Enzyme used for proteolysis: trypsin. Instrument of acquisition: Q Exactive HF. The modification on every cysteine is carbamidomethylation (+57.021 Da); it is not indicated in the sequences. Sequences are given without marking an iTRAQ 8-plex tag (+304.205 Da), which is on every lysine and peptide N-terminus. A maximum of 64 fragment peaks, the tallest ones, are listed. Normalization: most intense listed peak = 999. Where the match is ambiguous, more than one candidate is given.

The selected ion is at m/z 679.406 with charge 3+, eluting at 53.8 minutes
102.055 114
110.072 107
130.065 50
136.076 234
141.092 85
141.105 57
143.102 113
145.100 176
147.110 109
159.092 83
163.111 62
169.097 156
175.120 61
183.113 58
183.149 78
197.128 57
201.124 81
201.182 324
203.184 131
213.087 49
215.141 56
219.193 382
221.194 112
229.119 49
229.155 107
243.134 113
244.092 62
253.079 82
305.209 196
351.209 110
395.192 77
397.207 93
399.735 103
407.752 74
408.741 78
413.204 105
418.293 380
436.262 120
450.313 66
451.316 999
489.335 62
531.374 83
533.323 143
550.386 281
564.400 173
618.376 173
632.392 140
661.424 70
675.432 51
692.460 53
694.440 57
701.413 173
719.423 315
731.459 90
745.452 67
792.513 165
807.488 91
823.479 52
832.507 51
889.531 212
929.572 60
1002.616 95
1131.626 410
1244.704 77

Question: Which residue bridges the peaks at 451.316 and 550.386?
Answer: The spacing comes out at 99.070. That corresponds to valine (V), residue mass 99.068.

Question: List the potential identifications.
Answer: LDVSPISDIIEVK, probability 99%

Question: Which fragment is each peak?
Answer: y1 451.316, y2 550.386, y4 792.513, b1 418.293, b2 533.323, b3 632.392, b4 719.423, b8 1131.626, b9 1244.704, y3-H2O 661.424, y6-H2O 1002.616, b4-H2O 701.413, int PISD 413.204, E immonium 102.055

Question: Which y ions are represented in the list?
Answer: y1, y2 and y4.

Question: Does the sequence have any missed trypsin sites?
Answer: There are none.

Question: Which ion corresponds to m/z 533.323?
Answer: The peak at m/z 533.323 is assigned to b2, which represents the first 2 residues (LD), charge 1+.